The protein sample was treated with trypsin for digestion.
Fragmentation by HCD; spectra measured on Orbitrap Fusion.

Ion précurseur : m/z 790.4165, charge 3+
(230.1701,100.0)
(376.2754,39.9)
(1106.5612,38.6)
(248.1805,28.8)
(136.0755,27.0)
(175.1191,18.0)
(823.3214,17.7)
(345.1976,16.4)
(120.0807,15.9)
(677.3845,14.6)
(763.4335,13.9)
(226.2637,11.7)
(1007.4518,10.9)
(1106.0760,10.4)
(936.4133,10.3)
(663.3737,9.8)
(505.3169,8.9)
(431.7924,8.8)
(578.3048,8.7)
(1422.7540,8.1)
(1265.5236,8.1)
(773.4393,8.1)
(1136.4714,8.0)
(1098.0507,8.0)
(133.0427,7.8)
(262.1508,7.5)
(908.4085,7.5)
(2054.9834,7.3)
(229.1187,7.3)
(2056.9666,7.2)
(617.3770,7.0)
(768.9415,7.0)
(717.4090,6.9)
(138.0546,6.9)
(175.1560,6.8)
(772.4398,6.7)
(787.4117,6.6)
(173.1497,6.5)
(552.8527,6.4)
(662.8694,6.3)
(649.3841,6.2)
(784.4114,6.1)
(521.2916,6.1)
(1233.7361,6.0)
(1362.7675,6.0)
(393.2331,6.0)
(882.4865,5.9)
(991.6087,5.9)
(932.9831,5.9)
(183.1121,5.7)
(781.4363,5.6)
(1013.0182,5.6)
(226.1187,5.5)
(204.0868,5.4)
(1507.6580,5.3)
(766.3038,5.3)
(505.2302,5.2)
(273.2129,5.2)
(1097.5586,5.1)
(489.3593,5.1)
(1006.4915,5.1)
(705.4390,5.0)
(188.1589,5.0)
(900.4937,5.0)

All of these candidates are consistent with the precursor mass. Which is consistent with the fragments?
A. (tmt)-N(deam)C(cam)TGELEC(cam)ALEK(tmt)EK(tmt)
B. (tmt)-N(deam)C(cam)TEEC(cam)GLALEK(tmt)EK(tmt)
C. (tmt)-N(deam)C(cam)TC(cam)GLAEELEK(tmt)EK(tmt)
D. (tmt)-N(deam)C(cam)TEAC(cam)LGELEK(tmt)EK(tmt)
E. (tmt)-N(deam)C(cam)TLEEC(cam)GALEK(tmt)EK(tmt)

Final answer: C, (tmt)-N(deam)C(cam)TC(cam)GLAEELEK(tmt)EK(tmt). Matching b and y ions: 11 for A, 11 for B, 20 for C, 14 for D and 11 for E.

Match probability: 0.99
What each peak is: 133.0427 = immonium C(cam) | 230.1701 = cleaved tag | 345.1976 = b1 | 376.2754 = y1 | 431.7924 = y3^2 | 505.2302 = b2 | 505.3169 = y2 | 552.8527 = y5^2 | 617.3770 = y6^2 | 717.4090 = y8^2 | 766.3038 = b4 | 784.4114 = p-H2O^3 | 823.3214 = b5 | 882.4865 = y11^2 | 908.4085 = a6 | 936.4133 = b6 | 991.6087 = y4 | 1007.4518 = b7 | 1013.0182 = y13^2 | 1136.4714 = b8 | 1233.7361 = y6 | 1265.5236 = b9 | 1362.7675 = y7 | 1507.6580 = b11